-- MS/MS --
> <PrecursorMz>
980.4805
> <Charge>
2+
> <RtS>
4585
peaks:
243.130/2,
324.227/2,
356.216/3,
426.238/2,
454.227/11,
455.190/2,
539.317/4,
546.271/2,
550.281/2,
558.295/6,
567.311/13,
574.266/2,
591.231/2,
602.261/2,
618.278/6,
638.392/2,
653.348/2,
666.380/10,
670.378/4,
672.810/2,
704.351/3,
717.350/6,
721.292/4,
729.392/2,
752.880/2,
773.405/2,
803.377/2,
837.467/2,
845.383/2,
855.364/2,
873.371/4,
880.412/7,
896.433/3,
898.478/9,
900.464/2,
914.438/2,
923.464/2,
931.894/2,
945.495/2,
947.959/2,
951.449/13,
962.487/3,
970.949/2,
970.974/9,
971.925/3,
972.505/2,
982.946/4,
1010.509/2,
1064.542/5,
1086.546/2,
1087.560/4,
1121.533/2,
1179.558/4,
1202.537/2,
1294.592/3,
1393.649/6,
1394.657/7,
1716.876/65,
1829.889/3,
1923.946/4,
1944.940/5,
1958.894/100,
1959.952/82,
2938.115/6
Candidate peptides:
1) NEPLIVDDIAYVNEAER (prob. 0.99)
PTMs: none
Monoisotopic mass: 1958.9585 Da
Explained intensity: 53%
Bonds covered: 11 of 16
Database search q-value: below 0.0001
Measured neutral mass: 1958.946 Da
Order taken from the database: P3-L4, N13-R17
Peak identities: 324.227 int(PLI), 454.227 b4+, 539.317 a5+, 550.281 b5-NH3+, 567.311 b5+, 618.278 y5+, 653.348 int(PLIVDD), 666.380 b6+, 717.350 y6+, 880.412 y7+, 896.433 b8+, 923.464 y16++, 951.449 y8+, 1064.542 y9+, 1179.558 y10+, 1294.592 y11+, 1393.649 y12+, 1394.657 y12+ isotope, 1716.876 y15+, 1959.952 precursor+
Apparently also in the isolation window: YFGSFGDVSTPAAIMGNPK (2+, m/z 979.97): 455.190 b4+, 546.271 y5+, 602.261 b5+, 873.371 b8+, 898.478 y9+

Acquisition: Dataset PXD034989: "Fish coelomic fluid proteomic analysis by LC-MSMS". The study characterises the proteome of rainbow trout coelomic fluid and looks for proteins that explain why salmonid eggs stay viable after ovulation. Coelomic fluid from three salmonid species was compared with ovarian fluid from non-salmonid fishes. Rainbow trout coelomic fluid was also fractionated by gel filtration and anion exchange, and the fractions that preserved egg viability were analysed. Protease for the digest: trypsin. The spectra were recorded on timsTOF Pro.